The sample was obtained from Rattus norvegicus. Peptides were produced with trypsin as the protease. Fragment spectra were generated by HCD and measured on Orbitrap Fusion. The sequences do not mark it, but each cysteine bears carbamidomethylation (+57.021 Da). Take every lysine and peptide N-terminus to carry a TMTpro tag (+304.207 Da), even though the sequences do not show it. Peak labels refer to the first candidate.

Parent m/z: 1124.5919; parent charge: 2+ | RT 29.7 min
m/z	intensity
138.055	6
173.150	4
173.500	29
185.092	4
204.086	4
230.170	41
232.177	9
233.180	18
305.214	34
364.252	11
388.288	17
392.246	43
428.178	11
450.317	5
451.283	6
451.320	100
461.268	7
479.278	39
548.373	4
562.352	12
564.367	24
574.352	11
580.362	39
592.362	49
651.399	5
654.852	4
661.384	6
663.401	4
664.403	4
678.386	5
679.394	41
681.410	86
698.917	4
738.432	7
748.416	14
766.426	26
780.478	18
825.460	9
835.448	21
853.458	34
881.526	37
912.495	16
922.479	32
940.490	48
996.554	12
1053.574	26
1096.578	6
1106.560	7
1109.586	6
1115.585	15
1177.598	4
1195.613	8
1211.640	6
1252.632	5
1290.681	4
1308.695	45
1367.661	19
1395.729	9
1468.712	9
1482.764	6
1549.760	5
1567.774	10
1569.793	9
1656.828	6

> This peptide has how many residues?
The peptide has 17 residues.

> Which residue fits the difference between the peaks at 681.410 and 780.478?
For a gap of 99.068, the match is valine (V), with residue mass 99.068.

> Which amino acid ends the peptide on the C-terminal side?
Lysine (K).

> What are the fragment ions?
y1 451.320
y2 580.362
y3 681.410
y4 780.478
y5 881.526
y6 996.554
y7 1053.574
y9 1211.640
y10 1308.695
y10^2 654.852
y11 1395.729
y12 1482.764
y13 1569.793
y14 1656.828
b1 392.246
b2 479.278
b3 592.362
b4 679.394
b5 766.426
b6 853.458
b7 940.490
b10 1195.613
b11 1252.632
b12 1367.661
b13 1468.712
b14 1567.774
y2-H2O 562.352
y3-H2O 663.401
y10-H2O 1290.681
b2-H2O 461.268
b3-H2O 574.352
b4-H2O 661.384
b5-H2O 748.416
b6-H2O 835.448
b7-H2O 922.479
b9-H2O 1106.560
b10-H2O 1177.598
b14-H2O 1549.760
a1 364.252
a2 451.283
a3 564.367
a4 651.399
a5 738.432
a6 825.460
a7 912.495
precursor-H2O^2 1115.585
internal SP 185.092
internal PSAGD 428.178
intact tag 305.214

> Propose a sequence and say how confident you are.
SSLSSSSPSAGDTVTEK [firm, 99%]

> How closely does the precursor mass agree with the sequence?
Calculated m/z 1124.5936 implies an error of -1.5 ppm.

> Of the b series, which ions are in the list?
b1, b2, b3, b4, b5, b6, b7, b10, b11, b12, b13 and b14.